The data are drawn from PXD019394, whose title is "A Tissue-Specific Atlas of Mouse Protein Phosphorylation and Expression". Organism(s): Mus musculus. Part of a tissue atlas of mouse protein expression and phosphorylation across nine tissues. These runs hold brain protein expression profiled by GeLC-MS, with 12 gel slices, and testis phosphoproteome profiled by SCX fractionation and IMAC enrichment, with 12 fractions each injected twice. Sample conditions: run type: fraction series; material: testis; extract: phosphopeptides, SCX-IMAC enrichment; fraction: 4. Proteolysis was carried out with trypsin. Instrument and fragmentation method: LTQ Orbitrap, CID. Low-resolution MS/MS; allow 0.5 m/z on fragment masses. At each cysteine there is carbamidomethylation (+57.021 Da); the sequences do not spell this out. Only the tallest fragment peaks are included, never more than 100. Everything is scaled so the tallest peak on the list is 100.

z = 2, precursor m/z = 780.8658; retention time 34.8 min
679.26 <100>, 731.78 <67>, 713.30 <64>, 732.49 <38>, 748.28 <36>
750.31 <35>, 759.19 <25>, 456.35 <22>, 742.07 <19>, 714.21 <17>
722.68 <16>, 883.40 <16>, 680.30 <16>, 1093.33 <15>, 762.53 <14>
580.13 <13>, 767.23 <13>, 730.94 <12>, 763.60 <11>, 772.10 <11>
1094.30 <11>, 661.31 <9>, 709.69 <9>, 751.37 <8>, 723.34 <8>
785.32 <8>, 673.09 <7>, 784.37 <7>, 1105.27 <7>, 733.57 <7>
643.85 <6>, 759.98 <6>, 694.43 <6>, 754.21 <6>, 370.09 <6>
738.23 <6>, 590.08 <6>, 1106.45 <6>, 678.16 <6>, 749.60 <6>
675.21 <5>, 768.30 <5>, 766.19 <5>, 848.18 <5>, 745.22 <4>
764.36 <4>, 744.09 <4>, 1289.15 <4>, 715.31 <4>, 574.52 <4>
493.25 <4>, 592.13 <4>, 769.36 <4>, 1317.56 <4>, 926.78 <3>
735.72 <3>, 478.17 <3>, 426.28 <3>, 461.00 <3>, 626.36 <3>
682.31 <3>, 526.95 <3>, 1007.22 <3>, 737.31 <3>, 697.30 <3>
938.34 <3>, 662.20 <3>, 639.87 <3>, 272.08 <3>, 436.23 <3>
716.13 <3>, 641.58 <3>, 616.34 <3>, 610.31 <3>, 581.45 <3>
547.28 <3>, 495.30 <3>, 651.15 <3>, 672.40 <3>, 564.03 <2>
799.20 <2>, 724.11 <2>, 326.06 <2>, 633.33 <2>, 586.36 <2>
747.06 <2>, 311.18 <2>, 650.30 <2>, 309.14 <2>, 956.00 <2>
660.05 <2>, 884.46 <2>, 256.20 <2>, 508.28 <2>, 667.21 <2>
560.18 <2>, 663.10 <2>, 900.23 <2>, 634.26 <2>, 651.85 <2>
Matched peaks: {"272.08": "y2+", "456.35": "y4+", "616.34": "y5+", "713.30": "y6+", "784.37": "y7+", "883.40": "y8+", "1093.33": "y10+", "1317.56": "y12+", "678.16": "b7+", "767.23": "y7-NH3+", "370.09": "b5-H3PO4+", "580.13": "b7-H3PO4+", "679.26": "b8-H3PO4+", "759.19": "b8-H2O+", "750.31": "b9-H3PO4+", "731.78": "precursor-H3PO4++", "772.10": "precursor-H2O++", "680.30": "b8-H3PO4+ isotope", "714.21": "y6+ isotope", "751.37": "b9-H3PO4+ isotope", "768.30": "y7-NH3+ isotope", "884.46": "y8+ isotope", "1094.30": "y10+ isotope"}
Match: VSGGS[Phospho]PLVAPCPSPR
Certainty: fairly high, 95%
Modifications: phosphorylation on S5 | Formula: C63H106N19O23PS | Theoretical neutral mass: 1559.7167 Da | Error: +0.2 ppm | Bond coverage: 8 of 14 | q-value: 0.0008 | Organism: Mus musculus | Precursor neutral mass: 1559.717 Da